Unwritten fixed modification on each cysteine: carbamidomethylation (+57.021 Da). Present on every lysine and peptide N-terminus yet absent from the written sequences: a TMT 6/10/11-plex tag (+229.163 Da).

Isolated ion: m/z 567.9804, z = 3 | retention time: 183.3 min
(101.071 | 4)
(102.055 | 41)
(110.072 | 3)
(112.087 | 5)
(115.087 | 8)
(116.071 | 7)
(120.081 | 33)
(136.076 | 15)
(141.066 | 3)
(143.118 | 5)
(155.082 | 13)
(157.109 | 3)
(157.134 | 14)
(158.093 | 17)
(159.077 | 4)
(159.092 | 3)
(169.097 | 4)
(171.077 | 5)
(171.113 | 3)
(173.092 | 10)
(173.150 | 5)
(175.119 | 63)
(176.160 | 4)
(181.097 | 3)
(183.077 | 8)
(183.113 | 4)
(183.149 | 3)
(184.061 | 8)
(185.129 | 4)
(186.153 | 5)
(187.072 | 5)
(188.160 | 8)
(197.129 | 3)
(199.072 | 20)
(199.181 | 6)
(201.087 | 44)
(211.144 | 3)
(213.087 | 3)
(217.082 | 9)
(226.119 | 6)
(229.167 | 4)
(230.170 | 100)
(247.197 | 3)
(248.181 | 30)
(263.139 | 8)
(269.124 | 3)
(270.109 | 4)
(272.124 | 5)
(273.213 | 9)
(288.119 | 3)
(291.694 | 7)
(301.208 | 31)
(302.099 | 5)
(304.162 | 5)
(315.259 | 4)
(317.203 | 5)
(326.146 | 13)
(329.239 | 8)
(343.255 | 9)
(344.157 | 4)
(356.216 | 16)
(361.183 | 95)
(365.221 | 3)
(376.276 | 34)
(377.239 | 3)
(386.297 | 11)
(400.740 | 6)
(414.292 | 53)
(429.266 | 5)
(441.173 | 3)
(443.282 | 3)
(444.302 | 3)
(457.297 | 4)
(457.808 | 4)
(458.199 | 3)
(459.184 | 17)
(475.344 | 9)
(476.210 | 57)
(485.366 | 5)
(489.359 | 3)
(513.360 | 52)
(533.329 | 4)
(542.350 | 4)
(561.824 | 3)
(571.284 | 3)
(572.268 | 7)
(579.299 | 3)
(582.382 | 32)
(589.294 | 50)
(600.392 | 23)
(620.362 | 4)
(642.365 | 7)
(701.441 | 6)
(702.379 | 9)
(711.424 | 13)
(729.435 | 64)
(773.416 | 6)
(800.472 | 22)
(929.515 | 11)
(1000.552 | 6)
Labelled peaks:
y1+	175.119
y2+	304.162
y3+	361.183
y3++	181.097
y4+	476.210
y5+	589.294
y6+	702.379
y7+	773.416
b1+	301.208
b2+	414.292
b3+	513.360
b4+	600.392
b5+	729.435
b6+	800.472
b7+	929.515
b8+	1000.552
y1-H2O+	157.109
y1-NH3+	158.093
y3-NH3+	344.157
y4-H2O+	458.199
y4-NH3+	459.184
y5-H2O+	571.284
y5-NH3+	572.268
b4-H2O+	582.382
b5-H2O+	711.424
a1+	273.213
a2+	386.297
a3+	485.366
a5+	701.441
internal AI-CO	157.134
internal GE-CO	159.077
internal EA-CO	173.092
internal EA-H2O	183.077
internal AI	185.129
internal GE	187.072
internal SE-H2O	199.072
internal EA	201.087
internal SE	217.082
internal SEA-H2O	270.109
internal AEA	272.124
internal SEA	288.119
internal N[Deamidated]GE	302.099
imm. E	102.055
imm. R-NH3	112.087
intact tag	230.170
Possible identities: {"AIVSEAEAIIN[Deamidated]GER": "very strong, 99%"}
Theoretical neutral mass: 1700.9148 Da | Mass error: +2.7 ppm | Intensity explained: 72% | Bond coverage: 13 of 13 | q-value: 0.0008 | Order not fixed by the main ion series: none

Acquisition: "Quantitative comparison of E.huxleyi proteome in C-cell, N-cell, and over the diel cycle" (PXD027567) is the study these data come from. organism=Emiliania huxleyi. Cleaved with trypsin. Precursors were fragmented using HCD; instrument: Q Exactive HF.